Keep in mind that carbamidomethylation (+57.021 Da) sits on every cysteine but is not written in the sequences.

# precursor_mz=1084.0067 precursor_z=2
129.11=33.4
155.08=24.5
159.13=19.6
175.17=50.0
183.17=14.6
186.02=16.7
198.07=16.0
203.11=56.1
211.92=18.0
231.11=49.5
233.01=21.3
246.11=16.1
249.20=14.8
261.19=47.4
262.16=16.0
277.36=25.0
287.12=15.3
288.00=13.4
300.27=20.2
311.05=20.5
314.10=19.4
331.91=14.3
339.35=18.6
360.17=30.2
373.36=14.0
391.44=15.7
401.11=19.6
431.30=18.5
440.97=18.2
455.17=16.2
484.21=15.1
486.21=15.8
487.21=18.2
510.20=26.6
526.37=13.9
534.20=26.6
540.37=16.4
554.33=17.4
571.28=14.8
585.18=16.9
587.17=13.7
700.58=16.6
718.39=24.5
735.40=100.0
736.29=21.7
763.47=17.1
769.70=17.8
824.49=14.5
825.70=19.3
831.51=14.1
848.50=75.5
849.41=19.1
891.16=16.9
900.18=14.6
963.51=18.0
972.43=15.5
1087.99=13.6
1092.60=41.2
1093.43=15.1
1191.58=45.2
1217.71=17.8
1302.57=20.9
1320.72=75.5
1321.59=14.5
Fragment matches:
175.17,y1 +R
262.16,y2 +S
510.20,y4 +FT
735.40,y6 +PQ
848.50,y7 +L
963.51,y8 +D
1092.60,y9 +E
1191.58,y10 +V
1320.72,y11 +E
231.11,b2 +VM
360.17,b3 +E
718.39,y6-17
203.11,a2
534.20,a5
736.29,y6 isotope
849.41,y7 isotope
1093.43,y9 isotope
1321.59,y11 isotope
Peptide: VMEMADGIEVEDLPQFTSR
Posterior probability: 0.99
Monoisotopic mass: 2165.9973 Da | Precursor error: +0.7 ppm | Backbone bonds with an ion: 11 of 18 | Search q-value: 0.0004 | From protein: CDKN2AIP N-terminal-like protein (Cdkn2aipnl, Q5RK03) | Protein positions: 89-107 | Protein's organism: Rattus norvegicus | Neutral mass: 2165.999 Da

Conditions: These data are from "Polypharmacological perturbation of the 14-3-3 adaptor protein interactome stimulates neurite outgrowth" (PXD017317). In terms of species, the sample is from Rattus norvegicus. Sample conditions: material: cortical neuron lysate; time: 7 days in vitro; extract: GST-14-3-3 epsilon pull-down. Digested with trypsin. Analysis was carried out on Orbitrap Fusion. Expect fragment mass errors of up to 0.5 m/z.